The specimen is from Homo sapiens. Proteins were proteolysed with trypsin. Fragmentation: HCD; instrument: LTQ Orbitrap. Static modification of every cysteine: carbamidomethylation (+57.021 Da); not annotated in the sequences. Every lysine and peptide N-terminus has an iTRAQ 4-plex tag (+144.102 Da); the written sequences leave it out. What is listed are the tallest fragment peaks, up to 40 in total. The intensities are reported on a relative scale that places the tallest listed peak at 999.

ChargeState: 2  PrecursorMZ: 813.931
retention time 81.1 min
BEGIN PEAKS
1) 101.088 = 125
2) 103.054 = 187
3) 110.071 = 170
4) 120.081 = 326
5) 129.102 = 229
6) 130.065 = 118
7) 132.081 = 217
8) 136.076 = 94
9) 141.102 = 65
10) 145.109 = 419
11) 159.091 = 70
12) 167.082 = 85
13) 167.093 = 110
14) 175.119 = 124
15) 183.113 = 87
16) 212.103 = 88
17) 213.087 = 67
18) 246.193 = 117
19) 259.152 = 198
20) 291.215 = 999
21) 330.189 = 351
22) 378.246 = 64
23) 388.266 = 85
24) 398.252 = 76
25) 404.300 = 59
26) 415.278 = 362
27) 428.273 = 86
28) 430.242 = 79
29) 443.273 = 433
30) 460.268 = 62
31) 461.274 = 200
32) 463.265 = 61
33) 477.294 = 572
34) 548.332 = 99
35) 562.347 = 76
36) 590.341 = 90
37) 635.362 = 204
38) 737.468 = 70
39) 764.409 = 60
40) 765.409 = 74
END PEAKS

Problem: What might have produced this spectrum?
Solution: NALFCLESAWK (99%)

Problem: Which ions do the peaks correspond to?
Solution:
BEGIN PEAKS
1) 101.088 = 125 ?
2) 103.054 = 187 ?
3) 110.071 = 170 ?
4) 120.081 = 326 immonium F
5) 129.102 = 229 ?
6) 130.065 = 118 ?
7) 132.081 = 217 ?
8) 136.076 = 94 ?
9) 141.102 = 65 ?
10) 145.109 = 419 intact tag
11) 159.091 = 70 immonium W
12) 167.082 = 85 ?
13) 167.093 = 110 ?
14) 175.119 = 124 ?
15) 183.113 = 87 ?
16) 212.103 = 88 ?
17) 213.087 = 67 ?
18) 246.193 = 117 ?
19) 259.152 = 198 b_1
20) 291.215 = 999 y_1
21) 330.189 = 351 b_2
22) 378.246 = 64 ?
23) 388.266 = 85 ?
24) 398.252 = 76 ?
25) 404.300 = 59 ?
26) 415.278 = 362 a_3
27) 428.273 = 86 ?
28) 430.242 = 79 y_6-H2O²⁺
29) 443.273 = 433 b_3
30) 460.268 = 62 y_2-NH3
31) 461.274 = 200 ?
32) 463.265 = 61 ?
33) 477.294 = 572 y_2
34) 548.332 = 99 y_3
35) 562.347 = 76 a_4
36) 590.341 = 90 b_4
37) 635.362 = 204 y_4
38) 737.468 = 70 ?
39) 764.409 = 60 y_5
40) 765.409 = 74 ?
END PEAKS

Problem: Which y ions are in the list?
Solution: y1, y2, y3, y4 and y5.

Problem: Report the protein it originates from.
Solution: Alpha-2-macroglobulin (A2M, P01023), residues 1123 to 1133.

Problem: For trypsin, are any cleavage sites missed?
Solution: The peptide contains none.

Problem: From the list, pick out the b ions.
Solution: b1, b2, b3 and b4.